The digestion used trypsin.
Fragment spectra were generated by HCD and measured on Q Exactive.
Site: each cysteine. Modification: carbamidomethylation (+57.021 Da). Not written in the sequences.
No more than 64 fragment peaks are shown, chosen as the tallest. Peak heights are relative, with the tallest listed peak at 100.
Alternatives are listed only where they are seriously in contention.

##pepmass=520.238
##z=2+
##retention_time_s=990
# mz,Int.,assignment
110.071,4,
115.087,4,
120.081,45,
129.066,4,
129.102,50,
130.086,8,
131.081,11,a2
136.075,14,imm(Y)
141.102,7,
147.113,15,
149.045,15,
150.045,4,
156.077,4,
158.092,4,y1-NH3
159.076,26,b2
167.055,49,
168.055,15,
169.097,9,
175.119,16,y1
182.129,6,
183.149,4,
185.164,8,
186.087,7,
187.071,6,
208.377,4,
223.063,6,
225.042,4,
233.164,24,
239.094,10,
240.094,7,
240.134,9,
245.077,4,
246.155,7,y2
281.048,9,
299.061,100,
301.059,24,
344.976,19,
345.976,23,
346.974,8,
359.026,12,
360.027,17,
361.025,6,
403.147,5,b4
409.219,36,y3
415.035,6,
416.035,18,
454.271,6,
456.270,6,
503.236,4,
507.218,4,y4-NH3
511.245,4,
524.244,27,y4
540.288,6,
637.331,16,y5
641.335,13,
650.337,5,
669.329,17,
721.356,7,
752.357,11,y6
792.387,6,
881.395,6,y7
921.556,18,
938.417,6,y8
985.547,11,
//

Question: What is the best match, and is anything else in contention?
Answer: TGEDLN[Deamidated]YAR [firm, 99%]

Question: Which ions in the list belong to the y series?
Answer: y1, y2, y3, y4, y5, y6, y7 and y8.

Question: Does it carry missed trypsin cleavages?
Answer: Missed cleavages: none.

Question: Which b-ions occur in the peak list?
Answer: b2 and b4.